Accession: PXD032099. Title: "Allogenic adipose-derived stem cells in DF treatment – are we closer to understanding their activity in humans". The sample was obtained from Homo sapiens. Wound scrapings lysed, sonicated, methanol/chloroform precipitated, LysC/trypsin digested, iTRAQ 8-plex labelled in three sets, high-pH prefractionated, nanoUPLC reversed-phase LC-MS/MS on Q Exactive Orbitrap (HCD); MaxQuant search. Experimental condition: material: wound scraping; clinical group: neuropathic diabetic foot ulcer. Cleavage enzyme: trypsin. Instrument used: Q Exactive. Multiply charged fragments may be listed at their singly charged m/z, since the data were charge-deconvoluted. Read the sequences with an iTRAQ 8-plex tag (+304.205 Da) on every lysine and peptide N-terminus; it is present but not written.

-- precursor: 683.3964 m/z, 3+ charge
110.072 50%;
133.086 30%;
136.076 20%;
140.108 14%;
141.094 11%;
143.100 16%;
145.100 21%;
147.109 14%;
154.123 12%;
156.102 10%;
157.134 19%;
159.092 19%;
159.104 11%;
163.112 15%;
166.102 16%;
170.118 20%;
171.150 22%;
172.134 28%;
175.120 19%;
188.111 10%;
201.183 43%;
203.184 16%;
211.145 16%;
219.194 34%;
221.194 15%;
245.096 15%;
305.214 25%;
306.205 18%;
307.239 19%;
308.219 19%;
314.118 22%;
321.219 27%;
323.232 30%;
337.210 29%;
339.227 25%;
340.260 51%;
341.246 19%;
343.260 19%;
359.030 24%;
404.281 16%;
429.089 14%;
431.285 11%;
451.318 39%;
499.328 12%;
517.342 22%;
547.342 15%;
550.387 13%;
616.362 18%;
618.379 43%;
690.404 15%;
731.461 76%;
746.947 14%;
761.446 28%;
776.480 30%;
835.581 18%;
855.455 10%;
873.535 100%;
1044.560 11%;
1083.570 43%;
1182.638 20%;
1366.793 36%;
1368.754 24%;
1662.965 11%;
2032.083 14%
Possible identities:
1) LEAIPM(ox)SIPPEVK (confidence 90%)
2) LEAIP(ox)MSIPPEVK (confidence 10%)
Molecular formula: C79[13C]14H158N20[15N]2O26S
Theoretical neutral mass: 2047.1849 Da
Explained intensity: 23%
Cleavages seen: 7 of 12
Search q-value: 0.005
Specificity: one end was not made by the enzyme
Order taken from the database: L1-E2, P5-I8, P10-E11
Explained peaks (first sequence):
mz,ion
451.32,y1
550.39,y2
776.48,y4
873.54,y5
547.34,b2
618.38,b3
731.46,b4
1044.56,b7-H2O
305.21,intact tag